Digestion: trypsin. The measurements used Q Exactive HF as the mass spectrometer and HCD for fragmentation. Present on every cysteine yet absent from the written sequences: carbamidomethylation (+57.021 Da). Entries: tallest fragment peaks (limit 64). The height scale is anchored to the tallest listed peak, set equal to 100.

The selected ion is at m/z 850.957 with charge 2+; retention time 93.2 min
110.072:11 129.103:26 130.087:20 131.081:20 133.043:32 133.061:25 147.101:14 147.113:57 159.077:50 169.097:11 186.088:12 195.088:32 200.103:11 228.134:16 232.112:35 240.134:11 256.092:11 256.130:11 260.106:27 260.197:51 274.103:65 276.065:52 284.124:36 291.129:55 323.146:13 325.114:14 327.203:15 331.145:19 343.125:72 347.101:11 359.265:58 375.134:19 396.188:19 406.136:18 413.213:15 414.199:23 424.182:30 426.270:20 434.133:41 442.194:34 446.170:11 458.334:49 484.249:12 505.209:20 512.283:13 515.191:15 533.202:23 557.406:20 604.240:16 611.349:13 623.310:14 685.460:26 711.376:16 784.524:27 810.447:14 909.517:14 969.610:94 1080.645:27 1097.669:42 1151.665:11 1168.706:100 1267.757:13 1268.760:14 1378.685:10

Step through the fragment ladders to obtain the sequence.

Precursor: m/z 850.957; charge: 2+; neutral mass: 1699.899 Da.

Series: y; read from: C-terminus; start: water plus a proton (19.018):
y1 147.113: +128.095 = K
y2 260.197: +113.084 = L/I
y3 359.265: +99.068 = V
y4 458.334: +99.069 = V
y5 557.406: +99.072 = V
y6 685.460: +128.054 = Q
y7 784.524: +99.064 = V
y9 969.610: +185.086 = a gap that could be A + N, or G + Q
y10 1097.669: +128.059 = Q
y11 1168.706: +71.037 = A
Remainder from the last y ion to MH+: 532.20 = an unread stretch

In the b series, reading runs from the N-terminus and begins at a proton (1.007):
b2 159.077: +158.070 = a gap that could be A + S, or G + T
b3 274.103: +115.026 = D
b4 434.133: +160.030 = C(+57.02)
b5 533.202: +99.069 = V
b6 604.240: +71.038 = A

Combined: <gap 158.070>DCVAQ<gap 185.086>VQVVVLK. These steps give only the mass of each gap. Read L as L or I.

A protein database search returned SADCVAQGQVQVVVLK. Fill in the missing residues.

SA accounts for the 158.070 gap (calc. 158.069).
GQ accounts for the 185.086 gap (calc. 185.080).
The whole peptide comes to 1699.893 Da, against 1699.899 measured.

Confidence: 99%
Annotation: y1-H2O at 129.103, y1-NH3 at 130.087, a2 at 131.081, imm. C(cam) at 133.043, y1 at 147.113, b2 at 159.077, int(QG) at 186.088, int(AQ) at 200.103, int(QV) at 228.134, int(CV-CO) at 232.112, b3-H2O at 256.092, int(CV) at 260.106, y2 at 260.197, b3 at 274.103, int(DC) at 276.065, int(VQV) at 327.203, int(CVA) at 331.145, int(ADC) at 347.101, y3 at 359.265, int(DCV) at 375.134, a4 at 406.136, int(QGQV) at 413.213, int(VQVV) at 426.270, b4 at 434.133, int(ADCV) at 446.170, y4 at 458.334, a5 at 505.209, b5-H2O at 515.191, b5 at 533.202, y5 at 557.406, b6 at 604.240, y6 at 685.460, y7 at 784.524, y9 at 969.610, y10-NH3 at 1080.645, y10 at 1097.669, y11 at 1168.706